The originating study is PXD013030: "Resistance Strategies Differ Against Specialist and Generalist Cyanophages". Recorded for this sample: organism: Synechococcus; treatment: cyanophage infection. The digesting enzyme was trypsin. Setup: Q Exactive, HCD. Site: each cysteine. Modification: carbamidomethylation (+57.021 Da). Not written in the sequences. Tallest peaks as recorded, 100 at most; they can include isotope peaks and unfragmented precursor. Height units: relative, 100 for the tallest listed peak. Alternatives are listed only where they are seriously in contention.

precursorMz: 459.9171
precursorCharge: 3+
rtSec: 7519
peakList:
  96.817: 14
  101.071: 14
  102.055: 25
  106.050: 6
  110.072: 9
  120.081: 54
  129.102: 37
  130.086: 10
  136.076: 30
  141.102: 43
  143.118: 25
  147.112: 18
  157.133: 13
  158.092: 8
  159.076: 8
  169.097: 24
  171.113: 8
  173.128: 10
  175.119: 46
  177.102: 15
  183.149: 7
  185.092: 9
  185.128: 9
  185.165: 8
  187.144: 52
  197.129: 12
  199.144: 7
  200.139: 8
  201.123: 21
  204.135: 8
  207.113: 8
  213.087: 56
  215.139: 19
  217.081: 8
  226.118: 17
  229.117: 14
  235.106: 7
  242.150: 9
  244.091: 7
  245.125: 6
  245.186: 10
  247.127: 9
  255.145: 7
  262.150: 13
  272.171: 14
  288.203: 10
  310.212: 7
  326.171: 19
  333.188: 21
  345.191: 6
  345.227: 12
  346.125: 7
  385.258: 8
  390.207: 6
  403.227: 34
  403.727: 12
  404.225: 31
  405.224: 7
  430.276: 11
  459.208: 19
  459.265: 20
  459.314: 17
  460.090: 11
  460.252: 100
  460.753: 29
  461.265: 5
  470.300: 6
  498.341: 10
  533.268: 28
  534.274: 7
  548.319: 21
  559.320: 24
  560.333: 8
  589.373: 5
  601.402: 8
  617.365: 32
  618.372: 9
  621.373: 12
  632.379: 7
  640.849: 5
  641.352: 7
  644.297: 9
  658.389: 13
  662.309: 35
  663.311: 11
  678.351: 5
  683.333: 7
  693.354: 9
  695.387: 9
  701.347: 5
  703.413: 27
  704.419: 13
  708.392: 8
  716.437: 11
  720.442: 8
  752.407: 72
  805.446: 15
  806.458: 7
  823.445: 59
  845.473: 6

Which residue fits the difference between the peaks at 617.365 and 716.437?
The spacing of 99.072 matches valine (V), whose residue mass is 99.068.

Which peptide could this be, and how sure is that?
KVIEFVEEAASR - secure

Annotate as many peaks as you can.
E immonium = 102.055, F immonium = 120.081, y1-NH3 = 158.092, y1 = 175.119, y2-NH3 = 245.125, y2 = 262.150, y3 = 333.188, b4 = 470.300, y5 = 533.268, y5 M+1 = 534.274, a5 = 589.373, b5 = 617.365, b5 M+1 = 618.372, y6-H2O = 644.297, y6 = 662.309, y6 M+1 = 663.311, b6 = 716.437, b7 = 845.473

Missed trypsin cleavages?
Missed after K1; count 1.

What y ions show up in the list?
y1, y2, y3, y5 and y6.